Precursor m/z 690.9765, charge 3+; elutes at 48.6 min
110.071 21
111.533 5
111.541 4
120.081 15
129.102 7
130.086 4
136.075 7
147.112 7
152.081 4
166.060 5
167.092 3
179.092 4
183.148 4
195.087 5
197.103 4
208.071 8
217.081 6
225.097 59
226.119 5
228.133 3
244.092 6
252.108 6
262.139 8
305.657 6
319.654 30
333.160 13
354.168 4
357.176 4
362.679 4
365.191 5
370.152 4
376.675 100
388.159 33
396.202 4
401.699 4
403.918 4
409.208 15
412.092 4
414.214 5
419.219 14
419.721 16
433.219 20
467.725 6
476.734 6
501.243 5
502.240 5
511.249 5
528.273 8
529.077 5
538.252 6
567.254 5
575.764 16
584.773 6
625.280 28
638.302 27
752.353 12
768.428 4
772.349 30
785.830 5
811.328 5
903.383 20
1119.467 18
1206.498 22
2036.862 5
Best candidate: SHYIHNLSSEMFSEFDK
Assignment confidence: very strong
Calculated mass: 2069.9153 Da
Mass error: -3.7 ppm
Bonds covered: 14 of 16
From protein: Prolactin (PRL, P01236)
Location: 54-70
Neutral mass: 2069.908 Da
Order not fixed by the main ion series: S1-H2, S9-E10
Assigned peaks: 376.675 b6++, 225.097 b2, 388.159 b3, 319.654 b5++, 772.349 y6, 625.280 y5, 638.302 b5, 1206.498 y10, 110.071 imm. H, 903.383 y7, 433.219 b7++, 1119.467 y9, 575.764 b10-H2O++, 409.208 y3, 120.081 imm. F, 752.353 b6, 262.139 y2, 129.102 y1-H2O, 147.112 y1, 136.075 imm. Y, 217.081 int SE, 467.725 b8-H2O++, 538.252 y4, 476.734 b8++, 252.108 int HN, 584.773 b10++, 414.214 int HYI, 501.243 b4, 365.191 int IHN, 511.249 b9-H2O++, 197.103 a2, 370.152 b3-H2O, 130.086 y1-NH3, 228.133 int NL

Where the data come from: Source organism: Homo sapiens. The data were collected using HCD fragmentation.